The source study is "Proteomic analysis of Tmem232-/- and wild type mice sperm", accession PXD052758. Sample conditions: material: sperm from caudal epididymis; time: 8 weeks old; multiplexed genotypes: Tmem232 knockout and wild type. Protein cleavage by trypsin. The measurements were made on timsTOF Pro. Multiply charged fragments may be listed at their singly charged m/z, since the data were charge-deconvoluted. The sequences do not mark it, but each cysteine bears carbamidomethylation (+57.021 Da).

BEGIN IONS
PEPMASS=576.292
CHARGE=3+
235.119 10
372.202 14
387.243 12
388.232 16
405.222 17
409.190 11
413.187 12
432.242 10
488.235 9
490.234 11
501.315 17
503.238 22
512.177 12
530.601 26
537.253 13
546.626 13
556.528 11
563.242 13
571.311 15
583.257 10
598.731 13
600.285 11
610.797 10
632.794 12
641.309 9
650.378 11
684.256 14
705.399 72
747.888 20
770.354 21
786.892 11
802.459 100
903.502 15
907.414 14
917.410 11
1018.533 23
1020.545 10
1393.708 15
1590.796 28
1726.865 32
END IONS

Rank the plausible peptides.
#1 HPVSCKDTPGFIVNR	99%

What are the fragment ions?
235.119 = b2, 388.232 = y3, 501.315 = y4, 563.242 = b5-H2O, 705.399 = y6, 786.892 = y14-NH3^2, 802.459 = y7, 903.502 = y8, 907.414 = b8-H2O, 1018.533 = y9, 1393.708 = y12, 1726.865 = parent

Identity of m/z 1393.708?
The peak at m/z 1393.708 is y12: the last 12 residues (SCKDTPGFIVNR), charge 1+.

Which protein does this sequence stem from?
Hydroxyacyl-coenzyme A dehydrogenase, mitochondrial (Hadh, Q61425), residues 207 to 221.